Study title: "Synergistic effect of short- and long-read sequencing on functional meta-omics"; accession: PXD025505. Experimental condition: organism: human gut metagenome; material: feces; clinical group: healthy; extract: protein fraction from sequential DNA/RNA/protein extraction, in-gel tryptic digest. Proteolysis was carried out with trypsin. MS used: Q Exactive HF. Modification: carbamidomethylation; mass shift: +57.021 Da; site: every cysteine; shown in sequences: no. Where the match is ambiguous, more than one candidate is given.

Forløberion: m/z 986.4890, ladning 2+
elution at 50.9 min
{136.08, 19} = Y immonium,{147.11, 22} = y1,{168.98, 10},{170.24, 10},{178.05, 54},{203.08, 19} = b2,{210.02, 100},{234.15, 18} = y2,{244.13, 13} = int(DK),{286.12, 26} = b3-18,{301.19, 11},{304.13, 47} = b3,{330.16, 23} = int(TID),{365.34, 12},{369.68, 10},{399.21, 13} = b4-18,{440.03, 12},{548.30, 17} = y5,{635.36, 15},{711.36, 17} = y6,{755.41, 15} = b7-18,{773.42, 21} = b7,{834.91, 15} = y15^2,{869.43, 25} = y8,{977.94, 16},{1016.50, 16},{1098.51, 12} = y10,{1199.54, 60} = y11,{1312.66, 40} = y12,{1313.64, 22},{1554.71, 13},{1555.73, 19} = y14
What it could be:
#1 MATIDKLTNDGTYSNLSK | 0.99
Elemental formula: C83H138N22O31S; Calculated mass: 1970.9619 Da; Mass error: +0.8 ppm; Intensity explained: 60%; Backbone bonds with an ion: 11 of 17; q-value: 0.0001; Precursor neutral mass: 1970.963 Da; Stretches of unproven order: M1-A2, D5-K6, N9-D10, G11-T12, S14-L16